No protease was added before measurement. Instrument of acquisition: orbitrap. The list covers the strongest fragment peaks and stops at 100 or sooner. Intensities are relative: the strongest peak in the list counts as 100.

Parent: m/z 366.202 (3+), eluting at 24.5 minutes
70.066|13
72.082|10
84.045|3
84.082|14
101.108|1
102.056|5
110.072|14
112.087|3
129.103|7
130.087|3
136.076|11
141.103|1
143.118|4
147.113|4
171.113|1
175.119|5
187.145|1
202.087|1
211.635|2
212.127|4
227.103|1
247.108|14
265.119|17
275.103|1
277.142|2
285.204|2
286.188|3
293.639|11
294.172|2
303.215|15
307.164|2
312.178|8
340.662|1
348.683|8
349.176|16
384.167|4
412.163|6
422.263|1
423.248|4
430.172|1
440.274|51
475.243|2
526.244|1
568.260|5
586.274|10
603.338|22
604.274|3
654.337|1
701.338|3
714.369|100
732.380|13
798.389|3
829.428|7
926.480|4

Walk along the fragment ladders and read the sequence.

The precursor at m/z 366.202 with charge 3+ has a neutral mass of 1095.584 Da.

y ions in order from the C-terminus, measured from water plus a proton (19.018):
y1 147.113: +128.095 = K
y2 303.215: +156.102 = R
y3 440.274: +137.059 = H
y4 603.338: +163.064 = Y
y5 732.380: +129.042 = E
y6 829.428: +97.048 = P
y7 926.480: +97.052 = P
How far from the last y ion to MH+? 170.11 = perhaps A + V, or G + L/I (order unknown)

That gives (170.11 Da)PPEYHRK; these steps do not settle the rest.

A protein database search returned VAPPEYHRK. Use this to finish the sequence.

170.11 = VA (calculated 170.106)
The peptide's calculated mass is 1095.583 Da.

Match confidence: secure, 99%
Fragment ions:
* 70.066 = imm P
* 72.082 = imm V
* 84.045 = imm E-H2O
* 84.082 = imm K-NH3
* 101.108 = imm K
* 102.056 = imm E
* 110.072 = imm H
* 112.087 = imm R-NH3
* 129.103 = y1-H2O+
* 130.087 = y1-NH3+
* 136.076 = imm Y
* 143.118 = a2+
* 147.113 = y1+
* 171.113 = b2+
* 212.127 = y3-NH3++
* 227.103 = int(PE)
* 285.204 = y2-H2O+
* 286.188 = y2-NH3+
* 303.215 = y2+
* 412.163 = int(EYH-H2O)
* 422.263 = y3-H2O+
* 423.248 = y3-NH3+
* 430.172 = int(EYH)
* 440.274 = y3+
* 586.274 = int(EYHR)
* 603.338 = y4+
* 714.369 = y5-H2O+
* 732.380 = y5+
* 829.428 = y6+
* 926.480 = y7+